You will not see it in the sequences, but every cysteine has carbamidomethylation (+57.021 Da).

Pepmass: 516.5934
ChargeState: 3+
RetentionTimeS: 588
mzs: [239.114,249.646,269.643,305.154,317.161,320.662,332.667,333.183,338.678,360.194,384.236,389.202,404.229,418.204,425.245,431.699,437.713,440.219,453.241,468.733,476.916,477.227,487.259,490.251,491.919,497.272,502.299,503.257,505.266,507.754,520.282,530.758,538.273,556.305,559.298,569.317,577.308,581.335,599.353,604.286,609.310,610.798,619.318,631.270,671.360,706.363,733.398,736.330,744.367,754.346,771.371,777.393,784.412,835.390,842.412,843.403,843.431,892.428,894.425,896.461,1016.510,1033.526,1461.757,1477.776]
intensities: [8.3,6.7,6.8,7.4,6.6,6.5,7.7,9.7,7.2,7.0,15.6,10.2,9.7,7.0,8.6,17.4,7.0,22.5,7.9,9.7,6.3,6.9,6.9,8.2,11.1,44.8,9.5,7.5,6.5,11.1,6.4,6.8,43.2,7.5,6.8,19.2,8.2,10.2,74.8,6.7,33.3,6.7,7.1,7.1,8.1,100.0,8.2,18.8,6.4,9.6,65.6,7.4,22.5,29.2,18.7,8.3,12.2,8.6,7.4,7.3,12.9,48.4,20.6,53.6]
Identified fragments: b4²⁺ at 249.646 | y4²⁺ at 269.643 | y5²⁺ at 305.154 | b3 at 384.236 | y7²⁺ at 389.202 | y8-H2O²⁺ at 437.713 | y4 at 538.273 | b5 at 569.317 | y5 at 609.310 | y12-NH3²⁺ at 631.270 | y6 at 706.363 | b7-NH3 at 754.346 | b7 at 771.371 | y7 at 777.393 | b8 at 842.412 | y8 at 892.428
Top hit: RLNNASDAPAPHER - 99%
Modified residues: none
Formula: C63H102N24O22
Calculated monoisotopic mass: 1546.7601 Da
Precursor mass error: -1.1 ppm
From protein: UvrABC system protein A (uvrA, A0A0H3CB72)
Protein positions: 671-684
Measured neutral mass: 1546.758 Da
Residues the ladder does not order: R1-N3, P11-R14

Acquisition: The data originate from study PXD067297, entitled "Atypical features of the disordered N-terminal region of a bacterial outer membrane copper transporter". The sample was sourced from Caulobacter vibrioides NA1000. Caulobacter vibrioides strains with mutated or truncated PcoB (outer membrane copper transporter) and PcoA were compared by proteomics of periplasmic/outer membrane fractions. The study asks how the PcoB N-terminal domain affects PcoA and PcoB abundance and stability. Recorded for this sample: strain: NA1000; medium: PYE. Enzyme: trypsin. The measurements were made on timsTOF Pro.